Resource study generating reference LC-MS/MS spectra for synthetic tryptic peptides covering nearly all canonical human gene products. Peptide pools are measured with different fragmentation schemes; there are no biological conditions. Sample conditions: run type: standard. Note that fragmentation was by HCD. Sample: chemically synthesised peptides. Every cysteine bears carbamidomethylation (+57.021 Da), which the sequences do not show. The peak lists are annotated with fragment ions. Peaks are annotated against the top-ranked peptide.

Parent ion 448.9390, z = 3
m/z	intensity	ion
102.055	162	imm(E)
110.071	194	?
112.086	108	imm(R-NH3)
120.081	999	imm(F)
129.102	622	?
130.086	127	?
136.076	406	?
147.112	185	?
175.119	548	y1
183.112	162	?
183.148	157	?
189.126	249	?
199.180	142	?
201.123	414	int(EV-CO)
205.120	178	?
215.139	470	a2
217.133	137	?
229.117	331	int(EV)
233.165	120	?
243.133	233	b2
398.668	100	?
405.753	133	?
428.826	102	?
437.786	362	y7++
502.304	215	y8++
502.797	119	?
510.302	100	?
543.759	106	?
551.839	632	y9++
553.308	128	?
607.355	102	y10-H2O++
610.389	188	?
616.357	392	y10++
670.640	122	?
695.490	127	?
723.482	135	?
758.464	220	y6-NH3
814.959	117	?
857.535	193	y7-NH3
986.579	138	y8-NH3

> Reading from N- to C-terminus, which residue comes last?
Arginine, R.

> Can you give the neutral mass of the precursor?
1343.795 Da, found by subtracting 1.00728 from the m/z and multiplying the difference by 3.

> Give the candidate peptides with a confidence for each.
LEVEVFARILR (confidence 99%)

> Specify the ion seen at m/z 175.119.
The identity of the m/z 175.119 peak is y1: the last residue (R), charge 1+.